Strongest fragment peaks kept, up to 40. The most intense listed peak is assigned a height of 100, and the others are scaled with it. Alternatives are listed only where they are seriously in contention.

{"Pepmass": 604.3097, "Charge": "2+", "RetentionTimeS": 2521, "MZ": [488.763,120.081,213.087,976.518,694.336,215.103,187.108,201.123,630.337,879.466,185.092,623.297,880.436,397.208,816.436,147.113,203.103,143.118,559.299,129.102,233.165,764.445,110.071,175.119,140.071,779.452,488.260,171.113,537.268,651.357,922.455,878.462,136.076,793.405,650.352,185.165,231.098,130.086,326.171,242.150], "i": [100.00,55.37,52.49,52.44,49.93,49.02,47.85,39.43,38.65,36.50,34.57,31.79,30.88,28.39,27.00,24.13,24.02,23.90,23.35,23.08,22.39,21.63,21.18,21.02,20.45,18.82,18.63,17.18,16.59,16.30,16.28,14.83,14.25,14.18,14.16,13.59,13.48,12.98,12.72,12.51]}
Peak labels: 175.119 is y1, 623.297 is y5, 694.336 is y6, 793.405 is y7, 397.208 is y7++, 880.436 is y8, 215.103 is b2, 559.299 is y5-CH4SO, 630.337 is y6-CH4SO, 816.436 is y8-CH4SO, 488.260 is y9-H2O++, 187.108 is a2, 120.081 is imm. F
ID: DVLSVAGPFM(ox)R
Chance of being right: 99%
Formula: C53H86N14O16S
Monoisotopic mass: 1206.6067 Da
Precursor error: -1.5 ppm
Share of listed intensity explained: 39%
Precursor neutral mass: 1206.605 Da

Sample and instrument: Proteins were cut into peptides with trypsin. These are HCD spectra acquired on Orbitrap Exploris 480.